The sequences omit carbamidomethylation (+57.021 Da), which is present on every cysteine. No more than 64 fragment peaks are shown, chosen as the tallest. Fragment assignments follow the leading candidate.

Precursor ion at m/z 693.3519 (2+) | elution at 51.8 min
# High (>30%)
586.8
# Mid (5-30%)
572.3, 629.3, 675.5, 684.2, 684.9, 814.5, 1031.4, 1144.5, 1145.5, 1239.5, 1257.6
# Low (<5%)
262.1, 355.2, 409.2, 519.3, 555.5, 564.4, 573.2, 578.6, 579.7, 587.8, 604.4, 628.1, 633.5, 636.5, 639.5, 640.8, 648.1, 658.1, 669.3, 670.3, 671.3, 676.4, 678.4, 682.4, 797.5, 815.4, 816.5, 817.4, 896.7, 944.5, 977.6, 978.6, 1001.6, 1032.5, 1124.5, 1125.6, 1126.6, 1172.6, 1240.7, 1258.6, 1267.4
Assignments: 262.1 -> y2 +DK, 409.2 -> y3 +F, 572.3 -> y4 +Y, 816.5 -> y6 +ED, 1031.4 -> y8 +SQ, 1144.5 -> y9 +L, 1257.6 -> y10 +I, 629.3 -> y10²⁺, 814.5 -> b7, 977.6 -> b8 +Y, 1124.5 -> b9 +F, 669.3 -> y5-H2O, 670.3 -> y5-NH3, 684.2 -> precursor-H2O²⁺, 573.2 -> y4+i, 815.4 -> b7+i, 817.4 -> y6+i, 978.6 -> b8+i, 1032.5 -> y8+i, 1125.6 -> b9+i, 1145.5 -> y9+i, 1258.6 -> y10+i
Putative IDs: {"KILSQEDYFDK": 0.99}
Chemical formula: C63H96N14O21; Backbone bonds with an ion: 7 of 10; Precursor neutral mass: 1384.689 Da; Cleavage: one end was not made by the enzyme

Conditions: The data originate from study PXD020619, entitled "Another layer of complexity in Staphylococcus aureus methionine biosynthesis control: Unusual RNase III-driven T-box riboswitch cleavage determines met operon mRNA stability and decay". The origin of the sample is Staphylococcus aureus subsp. aureus str. Newman. Experimental condition: strain: Newman; material: cells; medium: chemically defined medium without methionine; treatment: methionine addition after methionine deprivation; dose: 10 mM methionine; time: 240 min after methionine addition; method: Orbitrap Elite, label-free. The proteins were cleaved with trypsin. Ion dissociation was performed by CID. Fragment tolerance: 0.5 m/z.